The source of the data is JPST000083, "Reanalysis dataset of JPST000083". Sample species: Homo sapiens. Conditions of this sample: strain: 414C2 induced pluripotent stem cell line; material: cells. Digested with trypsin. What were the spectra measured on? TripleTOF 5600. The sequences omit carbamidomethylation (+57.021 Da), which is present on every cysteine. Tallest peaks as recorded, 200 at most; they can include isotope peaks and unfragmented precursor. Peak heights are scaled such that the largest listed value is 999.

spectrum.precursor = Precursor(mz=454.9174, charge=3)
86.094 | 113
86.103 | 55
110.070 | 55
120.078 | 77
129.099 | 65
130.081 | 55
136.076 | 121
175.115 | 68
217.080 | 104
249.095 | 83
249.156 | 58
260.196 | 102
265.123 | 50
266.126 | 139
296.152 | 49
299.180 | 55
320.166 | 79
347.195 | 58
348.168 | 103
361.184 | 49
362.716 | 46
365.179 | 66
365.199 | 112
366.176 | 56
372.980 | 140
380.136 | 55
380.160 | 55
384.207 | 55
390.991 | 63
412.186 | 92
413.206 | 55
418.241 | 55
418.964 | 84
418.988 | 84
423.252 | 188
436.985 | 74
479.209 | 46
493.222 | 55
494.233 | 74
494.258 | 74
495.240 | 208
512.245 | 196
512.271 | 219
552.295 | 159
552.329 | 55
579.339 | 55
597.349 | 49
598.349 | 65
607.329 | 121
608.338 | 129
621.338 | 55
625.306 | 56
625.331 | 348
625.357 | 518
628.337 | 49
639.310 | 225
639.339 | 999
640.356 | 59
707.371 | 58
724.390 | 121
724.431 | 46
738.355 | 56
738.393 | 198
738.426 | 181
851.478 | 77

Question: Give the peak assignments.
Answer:
mz,ion
260.196,y2+ +LK
423.252,y3+ +Y
552.295,y4+ +E
639.339,y5+ +S
320.166,y5++
738.393,y6+ +V
851.478,y7+ +L
266.126,b2+ +QH
365.199,b3+ +V
512.271,b4+ +F
625.357,b5+ +L
362.716,b6++ +V
249.095,b2-NH3+
348.168,b3-NH3+
494.258,b4-H2O+
495.240,b4-NH3+
607.329,b5-H2O+
597.349,a5+
217.080,int(SE)
384.207,int(HVF)
86.094,immonium L/I
110.070,immonium H
120.078,immonium F
136.076,immonium Y

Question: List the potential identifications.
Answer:
  QHVFLVSEYLK (0.99)

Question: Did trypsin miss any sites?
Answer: No site was missed.

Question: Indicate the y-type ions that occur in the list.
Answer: y2, y3, y4, y5, y6 and y7.

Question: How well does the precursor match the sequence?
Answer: -2.9 ppm, based on a calculated m/z of 454.9187.

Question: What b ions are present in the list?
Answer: b2, b3, b4, b5 and b6.